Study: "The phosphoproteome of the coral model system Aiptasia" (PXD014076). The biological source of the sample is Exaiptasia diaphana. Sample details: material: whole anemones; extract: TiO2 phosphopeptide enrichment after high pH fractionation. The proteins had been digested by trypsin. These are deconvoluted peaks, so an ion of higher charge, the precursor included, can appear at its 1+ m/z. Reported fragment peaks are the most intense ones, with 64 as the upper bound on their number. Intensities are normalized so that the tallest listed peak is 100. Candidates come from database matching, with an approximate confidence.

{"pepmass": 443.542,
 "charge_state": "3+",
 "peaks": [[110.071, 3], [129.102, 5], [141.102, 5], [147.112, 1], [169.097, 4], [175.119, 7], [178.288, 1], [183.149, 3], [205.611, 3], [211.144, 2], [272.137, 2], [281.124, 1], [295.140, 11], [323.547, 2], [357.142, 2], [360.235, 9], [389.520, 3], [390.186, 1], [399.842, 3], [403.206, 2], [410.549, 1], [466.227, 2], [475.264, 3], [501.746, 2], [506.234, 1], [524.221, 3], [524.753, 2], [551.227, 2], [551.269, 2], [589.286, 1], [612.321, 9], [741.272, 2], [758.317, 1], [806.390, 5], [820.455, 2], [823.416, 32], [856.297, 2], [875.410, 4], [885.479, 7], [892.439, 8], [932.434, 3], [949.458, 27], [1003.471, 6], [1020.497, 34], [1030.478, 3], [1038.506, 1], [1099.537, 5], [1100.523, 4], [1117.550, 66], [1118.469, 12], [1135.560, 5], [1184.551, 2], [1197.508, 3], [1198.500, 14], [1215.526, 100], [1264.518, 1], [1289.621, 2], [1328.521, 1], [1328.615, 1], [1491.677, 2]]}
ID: IPAGS[Phospho]PNHDGKR
Certainty: firm, 99%
Chemical formula: C52H86N19O20P
Calculated mass: 1327.6034 Da
Explained intensity: 78%
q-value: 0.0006
Interpreted peaks:
y1 175.119
y3 360.235
y4 475.264
y5 612.321
y7 823.416
y9^2 524.221
y10 1118.469
y11 1215.526
b2 211.144
y7-NH3 806.390
y7-H2O^2 403.206
y8-H3PO4 892.439
y9-H3PO4 949.458
y10-H3PO4 1020.497
y10-NH3^2 551.227
y11-H3PO4 1117.550
y11-H2O 1197.508
y11-NH3 1198.500
a2 183.149
p 1328.615
PA-CO internal 141.102
PA internal 169.097
H immonium 110.071